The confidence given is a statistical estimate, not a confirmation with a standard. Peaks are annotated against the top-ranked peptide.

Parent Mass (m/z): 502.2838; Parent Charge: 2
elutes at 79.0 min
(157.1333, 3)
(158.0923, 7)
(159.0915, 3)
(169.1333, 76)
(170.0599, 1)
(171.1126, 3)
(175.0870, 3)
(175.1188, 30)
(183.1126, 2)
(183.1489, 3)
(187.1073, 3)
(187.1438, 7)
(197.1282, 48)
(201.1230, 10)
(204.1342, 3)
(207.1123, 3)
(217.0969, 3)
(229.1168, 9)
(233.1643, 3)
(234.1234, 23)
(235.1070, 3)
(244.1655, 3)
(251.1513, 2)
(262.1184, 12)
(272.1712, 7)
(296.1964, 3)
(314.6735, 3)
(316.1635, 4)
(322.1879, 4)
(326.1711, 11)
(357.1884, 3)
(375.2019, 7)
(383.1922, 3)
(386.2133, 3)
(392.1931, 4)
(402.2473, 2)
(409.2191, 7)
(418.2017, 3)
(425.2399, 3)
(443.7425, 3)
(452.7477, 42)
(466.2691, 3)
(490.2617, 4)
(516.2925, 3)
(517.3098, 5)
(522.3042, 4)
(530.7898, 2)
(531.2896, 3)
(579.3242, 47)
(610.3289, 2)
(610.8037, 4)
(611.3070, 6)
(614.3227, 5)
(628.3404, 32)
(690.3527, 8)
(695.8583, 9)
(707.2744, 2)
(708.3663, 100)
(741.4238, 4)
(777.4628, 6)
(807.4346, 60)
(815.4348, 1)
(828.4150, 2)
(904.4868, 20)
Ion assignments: 175.1188 y1; 322.1879 y2; 409.2191 y3; 522.3042 y4; 579.3242 y5; 708.3663 y6; 807.4346 y7; 904.4868 y8; 452.7477 y8 2+; 197.1282 b2; 296.1964 b3; 425.2399 b4; 158.0923 y1-NH3; 392.1931 y3-NH3; 690.3527 y6-H2O; 443.7425 y8-H2O 2+; 169.1333 a2; 171.1126 int GI; 183.1126 int IS-H2O; 201.1230 int IS; 207.1123 int SF-CO; 217.0969 int SF-H2O; 229.1168 int VE; 235.1070 int SF; 326.1711 int PVE; 383.1922 int PVEG
Leading candidate: VPVEGISFR, 99%
PTMs: none
Calculated mass: 1002.5498 Da
Error: +3.2 ppm
Matched intensity: 72%
Protein's organism: Ruegeria pomeroyi
Likely also present: NFIPLGADR/2 at m/z 501.77, with 262.1184 b2; 375.2019 b3; 418.2017 y4; 531.2896 y5; 628.3404 y6; 741.4238 y7

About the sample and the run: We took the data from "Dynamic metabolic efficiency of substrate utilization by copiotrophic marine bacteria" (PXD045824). Species in the dataset: Alteromonas macleodii and Ruegeria pomeroyi DSS-3. Digestion of the proteins employed trypsin. Tandem mass spectra were obtained on Orbitrap Fusion.